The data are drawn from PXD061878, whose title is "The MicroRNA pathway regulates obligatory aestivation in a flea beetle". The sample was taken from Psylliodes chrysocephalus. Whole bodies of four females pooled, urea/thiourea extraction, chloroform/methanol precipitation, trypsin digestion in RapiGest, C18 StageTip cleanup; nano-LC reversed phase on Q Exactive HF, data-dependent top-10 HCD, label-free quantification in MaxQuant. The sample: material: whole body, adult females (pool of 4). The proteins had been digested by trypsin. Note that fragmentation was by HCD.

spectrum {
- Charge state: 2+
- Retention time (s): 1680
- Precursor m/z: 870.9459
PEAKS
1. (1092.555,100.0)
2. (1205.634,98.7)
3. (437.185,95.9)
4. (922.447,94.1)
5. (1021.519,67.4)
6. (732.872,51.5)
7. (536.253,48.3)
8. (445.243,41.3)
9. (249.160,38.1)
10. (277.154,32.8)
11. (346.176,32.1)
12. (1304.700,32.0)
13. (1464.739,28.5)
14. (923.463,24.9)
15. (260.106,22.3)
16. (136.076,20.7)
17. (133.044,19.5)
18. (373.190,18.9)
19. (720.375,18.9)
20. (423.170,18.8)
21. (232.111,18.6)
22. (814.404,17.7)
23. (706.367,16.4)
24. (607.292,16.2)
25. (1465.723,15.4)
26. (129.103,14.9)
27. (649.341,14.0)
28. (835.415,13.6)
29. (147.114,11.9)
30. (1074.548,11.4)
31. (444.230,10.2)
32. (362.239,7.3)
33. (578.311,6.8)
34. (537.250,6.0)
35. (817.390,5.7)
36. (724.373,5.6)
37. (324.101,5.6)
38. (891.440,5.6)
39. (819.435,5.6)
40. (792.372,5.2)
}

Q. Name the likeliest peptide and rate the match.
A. IYC[Carbamidomethyl]VLAVSEQSESKK [confident, 99%]

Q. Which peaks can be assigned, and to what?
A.
147.11  y1+
362.24  y3+
578.31  y5+
706.37  y6+
835.42  y7+
922.45  y8+
1021.52  y9+
1092.56  y10+
1205.63  y11+
1304.70  y12+
1464.74  y13+
732.87  y13++
814.40  y14++
277.15  b2+
437.19  b3+
536.25  b4+
649.34  b5+
720.38  b6+
819.44  b7+
129.10  y1-H2O+
1074.55  y10-H2O+
249.16  a2+
232.11  internal-C[Carbamidomethyl]V-CO
260.11  internal-C[Carbamidomethyl]V
324.10  internal-YC[Carbamidomethyl]
373.19  internal-C[Carbamidomethyl]VL
423.17  internal-YC[Carbamidomethyl]V
444.23  internal-C[Carbamidomethyl]VLA
133.04  imm(C(cam))
136.08  imm(Y)

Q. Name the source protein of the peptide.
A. Uncharacterized protein (PSYICH_LOCUS6262, A0A9P0GD61), residues 74 to 88.